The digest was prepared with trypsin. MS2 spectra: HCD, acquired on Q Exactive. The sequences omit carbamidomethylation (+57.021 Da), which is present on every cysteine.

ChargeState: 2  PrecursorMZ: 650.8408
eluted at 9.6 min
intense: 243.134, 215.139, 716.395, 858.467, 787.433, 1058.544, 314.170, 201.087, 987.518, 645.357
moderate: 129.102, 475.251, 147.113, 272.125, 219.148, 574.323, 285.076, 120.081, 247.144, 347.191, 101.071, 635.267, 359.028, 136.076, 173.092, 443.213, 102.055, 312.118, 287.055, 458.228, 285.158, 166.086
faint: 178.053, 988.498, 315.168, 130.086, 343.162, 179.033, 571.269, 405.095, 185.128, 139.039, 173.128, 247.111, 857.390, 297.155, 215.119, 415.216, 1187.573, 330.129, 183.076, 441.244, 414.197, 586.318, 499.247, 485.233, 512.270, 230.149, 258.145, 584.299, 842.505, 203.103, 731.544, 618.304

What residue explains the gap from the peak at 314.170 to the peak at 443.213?
The residue matching the gap of 129.043 is glutamate (E), residue mass 129.043.

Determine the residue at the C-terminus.
K (lysine).

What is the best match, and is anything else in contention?
- LEAEAAAAVQAEK - 99%

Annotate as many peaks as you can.
101.071: imm(Q)
102.055: imm(E)
129.102: y1-18
130.086: y1-17
147.113: y1
173.092: internal EA-28
183.076: internal EA-18
201.087: internal EA
215.139: a2
243.134: b2
258.145: y2-18
272.125: internal AEA
285.158: internal AAAA
312.118: internal EAE-18
314.170: b3
330.129: internal EAE
343.162: internal AEAA
347.191: y3
415.216: a4
443.213: b4
458.228: y4-17
475.251: y4
574.323: y5
645.357: y6
716.395: y7
787.433: y8
858.467: y9
987.518: y10
1058.544: y11
1187.573: y12

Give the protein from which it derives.
Uncharacterized abhydrolase domain-containing protein DDB_G0269086 (DDB_G0269086, Q55EQ3, Dictyostelium discoideum), residues 459 to 471.

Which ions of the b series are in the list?
b2, b3 and b4.

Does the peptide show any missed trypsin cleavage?
No.

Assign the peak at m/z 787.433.
m/z 787.433, ion y8, the last 8 residues (AAAVQAEK), charge 1+.